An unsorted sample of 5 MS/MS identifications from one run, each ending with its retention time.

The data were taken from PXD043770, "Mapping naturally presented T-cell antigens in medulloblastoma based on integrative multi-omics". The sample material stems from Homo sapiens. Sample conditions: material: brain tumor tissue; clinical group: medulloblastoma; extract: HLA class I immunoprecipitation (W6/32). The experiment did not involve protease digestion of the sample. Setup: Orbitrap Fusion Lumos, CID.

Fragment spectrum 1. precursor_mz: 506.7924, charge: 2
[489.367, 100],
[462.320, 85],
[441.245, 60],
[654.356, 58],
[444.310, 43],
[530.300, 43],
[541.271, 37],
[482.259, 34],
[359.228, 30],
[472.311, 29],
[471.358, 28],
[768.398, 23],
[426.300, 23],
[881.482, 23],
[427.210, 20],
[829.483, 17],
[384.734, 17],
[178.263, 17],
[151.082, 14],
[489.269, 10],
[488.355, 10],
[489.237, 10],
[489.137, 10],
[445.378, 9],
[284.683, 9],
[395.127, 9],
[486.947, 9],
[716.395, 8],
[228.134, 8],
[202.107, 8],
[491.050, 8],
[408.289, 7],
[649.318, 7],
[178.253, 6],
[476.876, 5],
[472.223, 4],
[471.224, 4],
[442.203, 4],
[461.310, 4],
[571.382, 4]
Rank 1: AQNQVLNLI
Conf.: secure
Peak identities: 359.23 (y3) | 442.20 (b4) | 472.31 (y4) | 541.27 (b5) | 571.38 (y5) | 654.36 (b6) | 768.40 (b7) | 881.48 (b8)
RT: 71.1 min

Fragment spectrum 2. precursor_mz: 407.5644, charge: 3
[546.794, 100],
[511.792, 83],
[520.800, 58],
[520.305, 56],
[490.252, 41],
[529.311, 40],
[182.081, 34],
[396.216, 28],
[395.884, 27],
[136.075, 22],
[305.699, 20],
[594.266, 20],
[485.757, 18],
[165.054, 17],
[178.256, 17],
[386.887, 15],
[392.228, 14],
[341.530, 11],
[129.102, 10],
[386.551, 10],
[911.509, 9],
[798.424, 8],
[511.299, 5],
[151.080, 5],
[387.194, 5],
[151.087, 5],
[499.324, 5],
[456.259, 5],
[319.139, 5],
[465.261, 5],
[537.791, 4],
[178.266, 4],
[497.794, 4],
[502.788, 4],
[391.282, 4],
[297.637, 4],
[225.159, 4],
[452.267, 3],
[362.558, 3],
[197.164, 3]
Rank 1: KLKEKFQHY
Conf.: probable
Next best: KIIGSKHFQY, outside chance
Another sequence also explains some of the peaks.
Peak identities (first sequence): 136.08 (imm. Y) | 182.08 (y1) | 225.16 (b2-NH3) | 297.64 (y4²⁺) | 305.70 (b5-NH3²⁺) | 319.14 (y2) | 490.25 (y7²⁺) | 499.32 (b4) | 511.30 (b8-H2O²⁺) | 511.79 (b8-NH3²⁺) | 520.31 (b8²⁺) | 537.79 (y8-H2O²⁺) | 546.79 (y8²⁺) | 594.27 (y4)
RT: 16.7 min

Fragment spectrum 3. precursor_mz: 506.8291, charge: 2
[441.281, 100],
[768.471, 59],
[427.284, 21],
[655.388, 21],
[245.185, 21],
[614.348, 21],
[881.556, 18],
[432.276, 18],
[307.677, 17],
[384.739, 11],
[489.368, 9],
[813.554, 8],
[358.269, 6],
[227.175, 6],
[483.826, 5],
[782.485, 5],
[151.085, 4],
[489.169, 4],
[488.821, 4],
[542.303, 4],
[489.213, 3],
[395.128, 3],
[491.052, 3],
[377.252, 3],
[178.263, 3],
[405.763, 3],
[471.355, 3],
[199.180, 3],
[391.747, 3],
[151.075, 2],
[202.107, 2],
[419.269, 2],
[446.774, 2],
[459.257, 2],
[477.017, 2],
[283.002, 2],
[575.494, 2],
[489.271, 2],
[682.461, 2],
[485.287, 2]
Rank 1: AQSRVLLLL
Conf.: probable
Next best: EAKRGLLLL, outside chance
Another sequence also explains some of the peaks.
Peak identities (first sequence): 227.18 (y2-H2O) | 245.19 (y2) | 358.27 (y3) | 384.74 (b7²⁺) | 432.28 (b8-H2O²⁺) | 441.28 (b8²⁺) | 471.36 (y4) | 542.30 (b5) | 655.39 (b6) | 768.47 (b7) | 813.55 (y7) | 881.56 (b8)
RT: 65.8 min

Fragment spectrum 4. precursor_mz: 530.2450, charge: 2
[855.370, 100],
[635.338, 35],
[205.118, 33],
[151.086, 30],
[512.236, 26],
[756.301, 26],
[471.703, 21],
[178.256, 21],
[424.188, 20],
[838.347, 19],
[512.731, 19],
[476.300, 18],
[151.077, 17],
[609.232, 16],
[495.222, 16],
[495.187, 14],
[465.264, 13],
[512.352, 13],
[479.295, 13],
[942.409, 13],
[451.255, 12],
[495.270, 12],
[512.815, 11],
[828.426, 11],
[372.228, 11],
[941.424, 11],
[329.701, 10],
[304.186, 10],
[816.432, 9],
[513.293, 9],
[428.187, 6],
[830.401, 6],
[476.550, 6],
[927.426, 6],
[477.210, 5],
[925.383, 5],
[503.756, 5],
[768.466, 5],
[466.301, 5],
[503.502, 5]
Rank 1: AM[+15.9949]FENFVSV
Conf.: secure
Peak identities: 205.12 (y2) | 304.19 (y3) | 451.26 (y4) | 495.19 (b4) | 609.23 (b5) | 756.30 (b6) | 838.35 (b7-NH3) | 855.37 (b7) | 925.38 (b8-NH3) | 942.41 (b8)
RT: 73.3 min

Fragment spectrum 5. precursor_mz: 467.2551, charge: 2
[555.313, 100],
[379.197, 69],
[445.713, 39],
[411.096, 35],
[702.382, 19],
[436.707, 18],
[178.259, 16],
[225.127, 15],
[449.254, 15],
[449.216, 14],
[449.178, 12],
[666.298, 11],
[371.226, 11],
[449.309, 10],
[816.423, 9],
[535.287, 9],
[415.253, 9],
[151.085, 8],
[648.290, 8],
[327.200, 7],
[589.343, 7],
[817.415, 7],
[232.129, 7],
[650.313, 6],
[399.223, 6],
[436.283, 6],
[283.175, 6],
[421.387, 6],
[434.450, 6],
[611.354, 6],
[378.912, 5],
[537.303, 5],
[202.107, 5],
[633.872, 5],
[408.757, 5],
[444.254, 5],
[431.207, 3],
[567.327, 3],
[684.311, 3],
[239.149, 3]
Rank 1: GLLDGVFNV
Conf.: secure
Peak identities: 232.13 (y2) | 371.23 (a4) | 379.20 (y3) | 399.22 (b4) | 535.29 (y5) | 537.30 (b6-H2O) | 555.31 (b6) | 650.31 (y6) | 702.38 (b7) | 816.42 (b8)
RT: 91.1 min